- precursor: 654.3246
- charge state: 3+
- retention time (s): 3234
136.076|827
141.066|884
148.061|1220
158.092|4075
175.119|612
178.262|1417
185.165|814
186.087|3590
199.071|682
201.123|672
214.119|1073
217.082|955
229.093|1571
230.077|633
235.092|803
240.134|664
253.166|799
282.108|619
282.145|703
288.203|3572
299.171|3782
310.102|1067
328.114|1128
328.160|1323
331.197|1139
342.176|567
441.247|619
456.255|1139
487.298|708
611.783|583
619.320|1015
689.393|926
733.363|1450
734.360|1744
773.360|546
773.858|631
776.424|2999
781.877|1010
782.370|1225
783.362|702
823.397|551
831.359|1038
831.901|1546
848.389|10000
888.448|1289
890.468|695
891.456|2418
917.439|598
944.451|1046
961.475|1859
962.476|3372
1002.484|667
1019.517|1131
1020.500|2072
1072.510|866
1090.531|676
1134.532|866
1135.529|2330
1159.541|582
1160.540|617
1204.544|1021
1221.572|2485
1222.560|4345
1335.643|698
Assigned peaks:
y3 +PSK: 331.197
y4 +R: 487.298
y6 +TT: 689.393
y7 +S: 776.424
y8 +N[+0.9840]: 891.456
y9 +E: 1020.500
y10 +D: 1135.529
y11 +S: 1222.560
y11 2+: 611.783
y12 +L: 1335.643
y14 2+ +NN: 782.370
y15 2+ +V: 831.901
y16 2+ +I: 888.448
b2 +NA: 186.087
b3 +I: 299.171
y9-H2O: 1002.484
y11-H2O: 1204.544
y14-H2O 2+: 773.360
y14-NH3 2+: 773.858
y15-NH3 2+: 823.397
b3-NH3: 282.145
a2: 158.092
LS internal: 201.123
VN internal: 214.119
NN internal: 229.093
VNN internal: 328.160
NNL internal: 342.176
IVNN internal: 441.247
TTRP internal: 456.255
Candidates: {"NAIVNNLSDEN[+0.9840]STTRPSK": "secure"}
Chemical formula: C79H133N25O33; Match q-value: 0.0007; Protein: Shugoshin (SGO1, Q08490); Position in protein: 511-528; Residues the ladder does not order: N1-A2, P16-K18

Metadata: The sample was obtained from Saccharomyces cerevisiae. Sample conditions: material: recombinant full-length Sgo1 with condensin holo-complex; treatment: BS3 crosslinking; extract: gel band, GluC then trypsin digest. Cleavage enzyme: trypsin. Mass spectrometer: Orbitrap Fusion Lumos.